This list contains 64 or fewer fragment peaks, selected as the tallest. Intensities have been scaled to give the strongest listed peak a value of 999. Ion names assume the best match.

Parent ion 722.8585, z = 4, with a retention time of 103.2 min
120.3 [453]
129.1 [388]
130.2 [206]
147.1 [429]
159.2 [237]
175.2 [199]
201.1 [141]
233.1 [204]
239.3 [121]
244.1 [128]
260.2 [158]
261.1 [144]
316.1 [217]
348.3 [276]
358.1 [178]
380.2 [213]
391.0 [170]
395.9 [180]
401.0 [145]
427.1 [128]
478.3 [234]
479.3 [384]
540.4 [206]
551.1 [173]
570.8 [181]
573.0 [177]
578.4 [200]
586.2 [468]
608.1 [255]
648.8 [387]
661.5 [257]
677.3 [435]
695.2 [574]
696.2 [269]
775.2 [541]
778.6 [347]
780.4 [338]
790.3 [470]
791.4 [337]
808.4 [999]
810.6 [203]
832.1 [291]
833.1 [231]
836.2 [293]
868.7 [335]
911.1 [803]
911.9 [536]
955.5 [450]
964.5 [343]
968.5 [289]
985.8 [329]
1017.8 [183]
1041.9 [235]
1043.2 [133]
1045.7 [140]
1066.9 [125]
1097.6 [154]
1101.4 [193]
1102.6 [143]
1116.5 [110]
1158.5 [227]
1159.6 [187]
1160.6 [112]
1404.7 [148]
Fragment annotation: 147.1 [y1]; 260.2 [y2]; 586.2 [y5]; 964.5 [y8]; 1101.4 [y9]; 1158.5 [y10]; 775.2 [y13²⁺]; 832.1 [y14²⁺]; 911.1 [y16²⁺]; 1097.6 [y19²⁺]; 380.2 [b3]; 479.3 [b4]; 695.2 [b6]; 348.3 [b6²⁺]; 808.4 [b7]; 955.5 [b8]; 478.3 [b8²⁺]; 578.4 [b10²⁺]; 129.1 [y1-H2O]; 677.3 [b6-H2O]; 780.4 [a7]; 661.5 [b12-H2O²⁺ or y11²⁺]; 696.2 [b6 M+1]; 1102.6 [y9 M+1]; 1159.6 [y10 M+1]
Best hit: HNQVESIFLSAIDLYGHQFCPDNLK, probability 99%
Modified residues: none
Precursor error: +3.0 ppm
Intensity explained: 50%
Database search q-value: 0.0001
From protein: acetyl-CoA carboxylase (LOC108715603, A0A1L8HZX3)
Protein's organism: Xenopus laevis

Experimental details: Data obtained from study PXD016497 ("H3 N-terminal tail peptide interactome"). The sample was sourced from Xenopus laevis. Sample details: material: egg extract; extract: biotinylated H3.3 N-terminal tail peptide pull-down, streptavidin beads. The sample was digested using trypsin. Data were collected with HCD fragmentation on Orbitrap Fusion. MS2 resolution: low (0.5 m/z tolerance).